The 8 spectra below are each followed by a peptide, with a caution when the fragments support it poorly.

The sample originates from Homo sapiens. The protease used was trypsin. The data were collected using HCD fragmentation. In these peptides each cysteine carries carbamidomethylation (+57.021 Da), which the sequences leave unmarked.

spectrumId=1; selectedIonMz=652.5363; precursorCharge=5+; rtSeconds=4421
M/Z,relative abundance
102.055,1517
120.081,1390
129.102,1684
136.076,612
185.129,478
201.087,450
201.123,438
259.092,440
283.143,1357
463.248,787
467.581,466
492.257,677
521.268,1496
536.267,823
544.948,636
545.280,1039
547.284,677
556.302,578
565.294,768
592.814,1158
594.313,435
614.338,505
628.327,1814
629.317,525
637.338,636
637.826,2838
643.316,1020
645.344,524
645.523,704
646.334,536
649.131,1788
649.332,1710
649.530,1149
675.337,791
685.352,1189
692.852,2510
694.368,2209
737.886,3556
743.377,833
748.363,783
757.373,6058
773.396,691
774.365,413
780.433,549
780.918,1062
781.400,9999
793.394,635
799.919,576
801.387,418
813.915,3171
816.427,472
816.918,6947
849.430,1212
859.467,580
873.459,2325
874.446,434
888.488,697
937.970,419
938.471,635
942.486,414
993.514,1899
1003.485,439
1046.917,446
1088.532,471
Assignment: KQADLEKEELAEELASSLSGRN[Deamidated]ALQDEKR - 0.95
Protein's organism: Homo sapiens
Assignments: 547.284 -> y4, 675.337 -> y5, 859.467 -> y7, 594.313 -> y10++, 637.826 -> y11++, 694.368 -> y12++, 463.248 -> y12+++, 737.886 -> y13++, 492.257 -> y13+++, 781.400 -> y14++, 521.268 -> y14+++, 816.918 -> y15++, 544.948 -> y15+++, 873.459 -> y16++, 937.970 -> y17++, 556.302 -> b5, 685.352 -> b6, 942.486 -> b8, 536.267 -> b9++, 592.814 -> b10++, 628.327 -> b11++, 692.852 -> b12++, 757.373 -> b13++, 813.915 -> b14++, 849.430 -> b15++, 629.317 -> y11-NH3++, 120.081 -> b2-H2O++, 748.363 -> b13-H2O++, 649.131 -> parent-NH3^5, 185.129 -> internal-LA, 201.087 -> internal-AE, 201.123 -> internal-SL, 259.092 -> internal-EE, 102.055 -> immonium E, 545.280 -> y15+++ iso1, 649.332 -> parent-NH3^5 iso1, 649.530 -> parent-NH3^5 iso2, 938.471 -> y17++ iso1

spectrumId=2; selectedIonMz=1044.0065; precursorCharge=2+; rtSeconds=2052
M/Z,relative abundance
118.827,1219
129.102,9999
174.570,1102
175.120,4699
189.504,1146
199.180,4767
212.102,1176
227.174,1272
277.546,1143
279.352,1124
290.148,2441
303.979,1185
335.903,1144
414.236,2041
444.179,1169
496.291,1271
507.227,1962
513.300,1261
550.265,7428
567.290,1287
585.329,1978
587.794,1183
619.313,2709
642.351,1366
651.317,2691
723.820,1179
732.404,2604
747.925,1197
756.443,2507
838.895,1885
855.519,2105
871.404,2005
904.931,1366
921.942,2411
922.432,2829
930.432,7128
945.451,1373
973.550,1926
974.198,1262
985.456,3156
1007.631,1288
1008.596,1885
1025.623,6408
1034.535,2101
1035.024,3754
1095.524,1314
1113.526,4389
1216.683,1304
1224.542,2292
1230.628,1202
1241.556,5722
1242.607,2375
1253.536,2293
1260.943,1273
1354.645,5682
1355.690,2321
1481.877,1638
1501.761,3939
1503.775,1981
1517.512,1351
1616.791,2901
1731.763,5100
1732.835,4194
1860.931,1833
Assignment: LIKDDFLQQNGYTPYDR selected as M+1 - 0.90
Protein's organism: Homo sapiens
Assignments: 175.120 -> y1, 290.148 -> y2, 550.265 -> y4, 651.317 -> y5, 871.404 -> y7, 985.456 -> y8, 1241.556 -> y10, 1354.645 -> y11, 1731.763 -> y14, 930.432 -> y15++, 227.174 -> b2, 585.329 -> b5, 732.404 -> b6, 973.550 -> b8, 1224.542 -> y10-NH3, 921.942 -> y15-NH3++, 1616.791 -> b14-NH3, 199.180 -> a2, 1034.535 -> parent-H2O++, 1035.024 -> parent-NH3++

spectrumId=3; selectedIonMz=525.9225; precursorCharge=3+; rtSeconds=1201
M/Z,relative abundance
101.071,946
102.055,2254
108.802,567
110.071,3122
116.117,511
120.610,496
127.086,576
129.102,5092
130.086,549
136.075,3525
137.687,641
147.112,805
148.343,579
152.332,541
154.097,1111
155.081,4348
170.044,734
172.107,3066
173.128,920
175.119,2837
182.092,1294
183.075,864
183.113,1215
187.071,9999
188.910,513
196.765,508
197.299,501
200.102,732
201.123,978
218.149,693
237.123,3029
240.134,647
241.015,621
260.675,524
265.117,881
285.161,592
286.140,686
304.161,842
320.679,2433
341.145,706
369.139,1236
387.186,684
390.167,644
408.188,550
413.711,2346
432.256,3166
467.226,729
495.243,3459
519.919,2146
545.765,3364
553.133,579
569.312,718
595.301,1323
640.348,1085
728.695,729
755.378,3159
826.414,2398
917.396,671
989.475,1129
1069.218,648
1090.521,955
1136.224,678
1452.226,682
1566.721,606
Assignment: QAGEVTYADAHKER selected as M+1 - 0.90
Protein's organism: Homo sapiens
Assignments: 175.119 -> y1, 304.161 -> y2, 432.256 -> y3, 569.312 -> y4, 285.161 -> y4++, 640.348 -> y5, 320.679 -> y5++, 755.378 -> y6, 826.414 -> y7, 413.711 -> y7++, 989.475 -> y8, 495.243 -> y8++, 1090.521 -> y9, 545.765 -> y9++, 595.301 -> y10++, 200.102 -> b2, 182.092 -> b2-H2O, 183.075 -> b2-NH3, 369.139 -> b4-NH3, 467.226 -> b5-H2O, 917.396 -> b9-H2O, 101.071 -> a1, 172.107 -> a2, 173.128 -> internal-VT-CO, 183.113 -> internal-VT-H2O, 187.071 -> internal-GE, 201.123 -> internal-VT, 237.123 -> internal-TY-CO, 265.117 -> internal-TY, 286.140 -> internal-GEV, 387.186 -> internal-GEVT, 102.055 -> immonium E, 110.071 -> immonium H, 136.075 -> immonium Y

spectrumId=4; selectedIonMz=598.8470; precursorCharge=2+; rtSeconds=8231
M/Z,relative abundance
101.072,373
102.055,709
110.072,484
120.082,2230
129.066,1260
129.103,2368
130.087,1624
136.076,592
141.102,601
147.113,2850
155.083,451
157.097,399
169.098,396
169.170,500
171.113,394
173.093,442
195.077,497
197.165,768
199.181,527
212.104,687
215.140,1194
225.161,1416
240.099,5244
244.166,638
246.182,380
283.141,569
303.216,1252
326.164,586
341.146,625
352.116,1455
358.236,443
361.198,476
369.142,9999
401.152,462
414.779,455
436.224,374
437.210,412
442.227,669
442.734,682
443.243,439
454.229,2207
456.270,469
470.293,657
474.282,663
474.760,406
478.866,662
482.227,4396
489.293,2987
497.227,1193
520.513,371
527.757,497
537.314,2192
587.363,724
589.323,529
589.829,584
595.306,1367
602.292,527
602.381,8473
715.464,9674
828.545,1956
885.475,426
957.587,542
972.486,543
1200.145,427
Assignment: [Gln->pyro-Glu]-QQEIILWRK - 0.99
Protein's organism: Homo sapiens
Assignments: 147.113 -> y1, 303.216 -> y2, 489.293 -> y3, 602.381 -> y4, 715.464 -> y5, 358.236 -> y5++, 828.545 -> y6, 414.779 -> y6++, 957.587 -> y7, 240.099 -> b2, 369.142 -> b3, 482.227 -> b4, 595.306 -> b5, 129.103 -> y1-H2O, 130.087 -> y1-NH3, 470.293 -> y7-H2O++, 352.116 -> b3-NH3, 212.104 -> a2, 341.146 -> a3, 454.229 -> a4, 456.270 -> internal-LWR, 101.072 -> immonium Q, 102.055 -> immonium E

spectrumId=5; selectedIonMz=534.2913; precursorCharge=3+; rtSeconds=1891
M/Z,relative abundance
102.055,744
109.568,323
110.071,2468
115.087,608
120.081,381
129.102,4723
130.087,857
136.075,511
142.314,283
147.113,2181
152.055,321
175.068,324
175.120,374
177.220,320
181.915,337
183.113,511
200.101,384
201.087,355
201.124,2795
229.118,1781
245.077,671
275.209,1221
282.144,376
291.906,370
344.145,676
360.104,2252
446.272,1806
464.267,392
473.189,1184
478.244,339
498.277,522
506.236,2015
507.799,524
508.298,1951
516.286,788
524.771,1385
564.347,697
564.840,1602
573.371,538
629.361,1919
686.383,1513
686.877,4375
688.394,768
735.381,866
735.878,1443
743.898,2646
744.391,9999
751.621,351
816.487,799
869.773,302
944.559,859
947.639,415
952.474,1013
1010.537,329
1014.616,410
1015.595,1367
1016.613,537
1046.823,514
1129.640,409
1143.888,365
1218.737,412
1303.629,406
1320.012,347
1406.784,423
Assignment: LDDEIAQKN[Deamidated]NALKK - 0.95
Protein's organism: Homo sapiens
Assignments: 147.113 -> y1, 275.209 -> y2, 573.371 -> y5, 688.394 -> y6, 816.487 -> y7, 944.559 -> y8, 1015.595 -> y9, 508.298 -> y9++, 564.840 -> y10++, 629.361 -> y11++, 686.877 -> y12++, 744.391 -> y13++, 229.118 -> b2, 344.145 -> b3, 473.189 -> b4, 129.102 -> y1-H2O, 130.087 -> y1-NH3, 464.267 -> y8-NH3++, 735.381 -> y13-H2O++, 735.878 -> y13-NH3++, 506.236 -> b9-NH3++, 201.124 -> a2, 245.077 -> internal-DE, 360.104 -> internal-DDE, 102.055 -> immonium E

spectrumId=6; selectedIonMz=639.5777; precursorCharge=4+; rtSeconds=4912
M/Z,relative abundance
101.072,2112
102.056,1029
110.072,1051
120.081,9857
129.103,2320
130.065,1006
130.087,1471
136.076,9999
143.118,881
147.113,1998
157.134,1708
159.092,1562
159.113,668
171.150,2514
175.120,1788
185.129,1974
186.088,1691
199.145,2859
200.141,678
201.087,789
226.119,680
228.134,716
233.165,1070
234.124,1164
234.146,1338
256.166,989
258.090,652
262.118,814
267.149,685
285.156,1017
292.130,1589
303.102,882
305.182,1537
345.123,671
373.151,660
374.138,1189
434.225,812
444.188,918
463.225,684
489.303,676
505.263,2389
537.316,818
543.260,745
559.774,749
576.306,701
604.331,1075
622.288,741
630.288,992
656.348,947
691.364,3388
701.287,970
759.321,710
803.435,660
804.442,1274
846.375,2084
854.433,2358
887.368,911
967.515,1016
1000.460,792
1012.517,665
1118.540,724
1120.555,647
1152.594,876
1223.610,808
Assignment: VVLPCSVQEYQVGQLYSVAEASK selected as M+1 - 0.90
Protein's organism: Homo sapiens
Assignments: 147.113 -> y1, 234.146 -> y2, 305.182 -> y3, 434.225 -> y4, 505.263 -> y5, 604.331 -> y6, 691.364 -> y7, 854.433 -> y8, 967.515 -> y9, 1152.594 -> y11, 199.145 -> b2, 656.348 -> b6, 1012.517 -> b9, 129.103 -> y1-H2O, 130.087 -> y1-NH3, 171.150 -> a2, 285.156 -> internal-QVG, 345.123 -> internal-PCS, 101.072 -> immonium Q, 102.056 -> immonium E, 136.076 -> immonium Y

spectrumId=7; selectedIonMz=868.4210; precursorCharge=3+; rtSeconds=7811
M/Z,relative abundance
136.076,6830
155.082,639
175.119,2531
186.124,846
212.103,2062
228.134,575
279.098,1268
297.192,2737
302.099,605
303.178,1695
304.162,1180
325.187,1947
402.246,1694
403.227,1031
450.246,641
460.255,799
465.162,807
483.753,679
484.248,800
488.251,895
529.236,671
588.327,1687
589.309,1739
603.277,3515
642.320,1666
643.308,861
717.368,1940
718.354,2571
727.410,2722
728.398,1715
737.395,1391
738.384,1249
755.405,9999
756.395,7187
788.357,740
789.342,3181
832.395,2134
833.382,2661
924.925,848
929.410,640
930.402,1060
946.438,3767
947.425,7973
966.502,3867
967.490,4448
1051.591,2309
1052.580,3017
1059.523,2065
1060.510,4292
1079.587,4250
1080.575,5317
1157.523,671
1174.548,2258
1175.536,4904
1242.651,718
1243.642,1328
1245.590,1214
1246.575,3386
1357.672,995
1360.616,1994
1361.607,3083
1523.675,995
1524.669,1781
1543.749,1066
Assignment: EENRIIPGGIYDADLN[Deamidated]DEWVQR - 0.75; else EENRIIPGGIYDADLNDEWVQ[Deamidated]R - 0.20
These differ only in where the modification sits.
Protein's organism: Homo sapiens
Assignments for the leading candidate: 175.119 -> y1, 303.178 -> y2, 402.246 -> y3, 588.327 -> y4, 717.368 -> y5, 832.395 -> y6, 947.425 -> y7, 1060.510 -> y8, 1175.536 -> y9, 1246.575 -> y10, 1361.607 -> y11, 1524.669 -> y12, 924.925 -> y16++, 529.236 -> b4, 642.320 -> b5, 755.405 -> b6, 966.502 -> b9, 483.753 -> b9++, 1079.587 -> b10, 1242.651 -> b11, 1357.672 -> b12, 1543.749 -> b14, 929.410 -> y7-H2O, 930.402 -> y7-NH3, 1157.523 -> y9-H2O, 737.395 -> b6-H2O, 738.384 -> b6-NH3, 727.410 -> a6, 1051.591 -> a10, 155.082 -> internal-PG, 212.103 -> internal-PGG, 228.134 -> internal-VQ, 279.098 -> internal-YD, 302.099 -> internal-DAD, 325.187 -> internal-IPGG, 465.162 -> internal-YDAD, 488.251 -> internal-PGGIY, 603.277 -> internal-PGGIYD, 136.076 -> immonium Y

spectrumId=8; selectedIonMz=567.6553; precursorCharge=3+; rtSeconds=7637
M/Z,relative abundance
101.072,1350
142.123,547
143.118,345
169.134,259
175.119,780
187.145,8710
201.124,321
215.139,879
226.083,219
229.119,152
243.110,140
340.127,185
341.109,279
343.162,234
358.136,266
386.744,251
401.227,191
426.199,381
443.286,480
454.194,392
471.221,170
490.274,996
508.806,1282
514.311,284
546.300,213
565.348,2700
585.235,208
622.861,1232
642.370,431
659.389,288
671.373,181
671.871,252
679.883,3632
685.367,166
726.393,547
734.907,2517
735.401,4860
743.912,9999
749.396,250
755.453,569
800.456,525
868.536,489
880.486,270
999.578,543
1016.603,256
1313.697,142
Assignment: TIQNDIMLLQLSRR - 0.99
Protein's organism: Homo sapiens
Assignments: 175.119 -> y1, 659.389 -> y5, 386.744 -> y6++, 443.286 -> y7++, 1016.603 -> y8, 508.806 -> y8++, 565.348 -> y9++, 622.861 -> y10++, 679.883 -> y11++, 743.912 -> y12++, 800.456 -> y13++, 215.139 -> b2, 401.227 -> y3-NH3, 514.311 -> y4-NH3, 642.370 -> y5-NH3, 755.453 -> y6-NH3, 868.536 -> y7-NH3, 999.578 -> y8-NH3, 671.373 -> y11-NH3++, 734.907 -> y12-H2O++, 735.401 -> y12-NH3++, 187.145 -> a2, 201.124 -> internal-LS, 229.119 -> internal-DI, 243.110 -> internal-QN, 343.162 -> internal-NDI, 358.136 -> internal-QND, 471.221 -> internal-IQND, 101.072 -> immonium Q, 671.871 -> y11-NH3++ iso1